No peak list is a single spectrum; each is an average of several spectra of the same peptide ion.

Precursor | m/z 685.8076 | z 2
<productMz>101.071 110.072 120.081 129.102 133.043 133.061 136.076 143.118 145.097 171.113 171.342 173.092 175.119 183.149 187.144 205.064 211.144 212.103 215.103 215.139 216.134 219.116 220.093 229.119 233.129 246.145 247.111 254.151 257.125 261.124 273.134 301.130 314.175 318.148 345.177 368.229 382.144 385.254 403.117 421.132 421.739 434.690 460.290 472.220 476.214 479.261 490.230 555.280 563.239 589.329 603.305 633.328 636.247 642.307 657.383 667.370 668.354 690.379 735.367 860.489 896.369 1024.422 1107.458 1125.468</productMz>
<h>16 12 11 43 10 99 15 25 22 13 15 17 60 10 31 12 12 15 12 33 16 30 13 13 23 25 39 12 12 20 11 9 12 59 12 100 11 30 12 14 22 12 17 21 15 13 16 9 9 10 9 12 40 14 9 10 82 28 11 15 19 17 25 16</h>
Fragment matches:
y(1) +N 133.061
y(2) +L 246.145
y(6) 735.367
b(2) +SK 216.134
b(3) +E 345.177
b(4) +M 476.214
b(5) +C(+57.02) 636.247
b(7) +PY 896.369
b(8) +Q 1024.422
b(9) +T 1125.468
b(9)++ 563.239
y(2)-NH3 229.119
b(9)-H2O 1107.458
internal PYQT 490.230
internal PYQTL 603.305
imm Q 101.071
imm C(cam) 133.043
imm Y 136.076
Ranked matches:
1) SKEMC(+57.02)PYQTLN | 99%
Calculated mass: 1369.6006 Da | Explained intensity: 27% | From protein: Ribosome modulation factor (rmf, P0AFW2) | Location: 25-35

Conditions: Sample: Escherichia coli. The technique used to fragment the peptides was HCD.